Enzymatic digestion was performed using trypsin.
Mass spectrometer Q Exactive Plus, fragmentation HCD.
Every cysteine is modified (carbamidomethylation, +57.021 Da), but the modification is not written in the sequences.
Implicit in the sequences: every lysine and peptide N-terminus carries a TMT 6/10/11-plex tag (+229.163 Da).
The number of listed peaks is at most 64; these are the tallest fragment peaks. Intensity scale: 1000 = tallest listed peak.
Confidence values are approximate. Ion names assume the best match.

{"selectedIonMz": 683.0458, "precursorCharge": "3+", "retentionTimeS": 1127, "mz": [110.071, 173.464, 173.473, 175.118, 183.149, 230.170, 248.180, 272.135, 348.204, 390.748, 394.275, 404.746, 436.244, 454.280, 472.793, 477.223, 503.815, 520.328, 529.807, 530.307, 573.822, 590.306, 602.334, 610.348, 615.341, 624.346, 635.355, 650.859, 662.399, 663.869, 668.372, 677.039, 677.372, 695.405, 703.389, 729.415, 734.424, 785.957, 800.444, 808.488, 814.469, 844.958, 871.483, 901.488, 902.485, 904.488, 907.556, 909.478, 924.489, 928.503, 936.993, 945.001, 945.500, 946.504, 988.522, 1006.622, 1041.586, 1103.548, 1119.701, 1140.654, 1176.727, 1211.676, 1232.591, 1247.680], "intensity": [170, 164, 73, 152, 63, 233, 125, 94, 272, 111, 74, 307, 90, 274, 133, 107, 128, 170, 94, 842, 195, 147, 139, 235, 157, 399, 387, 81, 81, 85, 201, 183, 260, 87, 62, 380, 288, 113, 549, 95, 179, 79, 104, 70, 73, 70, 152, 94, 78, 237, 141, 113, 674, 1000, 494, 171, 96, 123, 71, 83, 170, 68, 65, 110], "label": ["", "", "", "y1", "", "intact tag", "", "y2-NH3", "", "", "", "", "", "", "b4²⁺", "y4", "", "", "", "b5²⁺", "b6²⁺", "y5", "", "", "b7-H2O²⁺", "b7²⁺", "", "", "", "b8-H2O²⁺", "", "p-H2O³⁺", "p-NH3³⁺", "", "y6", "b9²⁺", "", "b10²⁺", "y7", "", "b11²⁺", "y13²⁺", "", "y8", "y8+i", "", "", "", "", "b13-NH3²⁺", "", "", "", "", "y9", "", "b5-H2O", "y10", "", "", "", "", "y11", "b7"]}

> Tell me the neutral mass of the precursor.
2046.116 Da, which is the difference m/z − 1.00728 multiplied by 3.

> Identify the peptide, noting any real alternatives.
EKVEDSTPILGMNR (secure, 99%)